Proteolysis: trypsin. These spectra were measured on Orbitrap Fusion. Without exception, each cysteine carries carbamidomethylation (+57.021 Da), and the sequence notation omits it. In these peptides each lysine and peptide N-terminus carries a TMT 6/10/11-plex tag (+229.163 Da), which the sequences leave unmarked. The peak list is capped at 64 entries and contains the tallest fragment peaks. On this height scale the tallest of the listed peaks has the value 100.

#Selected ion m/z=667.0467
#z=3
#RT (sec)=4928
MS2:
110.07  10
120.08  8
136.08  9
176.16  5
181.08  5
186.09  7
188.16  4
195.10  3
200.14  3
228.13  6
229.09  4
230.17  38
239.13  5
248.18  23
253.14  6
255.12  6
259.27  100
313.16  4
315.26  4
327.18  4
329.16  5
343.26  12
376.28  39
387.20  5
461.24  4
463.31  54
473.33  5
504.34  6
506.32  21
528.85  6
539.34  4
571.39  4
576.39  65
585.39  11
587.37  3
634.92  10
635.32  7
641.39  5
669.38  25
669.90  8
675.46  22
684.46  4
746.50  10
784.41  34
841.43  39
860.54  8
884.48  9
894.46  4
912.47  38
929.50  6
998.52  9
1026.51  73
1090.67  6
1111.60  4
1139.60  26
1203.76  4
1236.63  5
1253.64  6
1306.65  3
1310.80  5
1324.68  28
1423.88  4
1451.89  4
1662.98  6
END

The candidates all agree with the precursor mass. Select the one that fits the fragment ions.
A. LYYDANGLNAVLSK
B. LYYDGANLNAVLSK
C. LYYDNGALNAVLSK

B, peptide LYYDGANLNAVLSK. Ion types: b and y; matched: 14 for A, 16 for B and 14 for C.

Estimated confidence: secure
What each peak is:
136.08 imm(Y)
186.09 internal AN
200.14 internal NL-CO
228.13 internal NL
230.17 cleaved tag
315.26 a1
343.26 b1
376.28 y1
463.31 y2
506.32 b2
576.39 y3
641.39 a3
669.38 b3
675.46 y4
746.50 y5
784.41 b4
841.43 b5
860.54 y6
884.48 a6
894.46 b6-H2O
912.47 b6
998.52 a7
1026.51 b7
1111.60 a8
1139.60 b8
1253.64 b9
1324.68 b10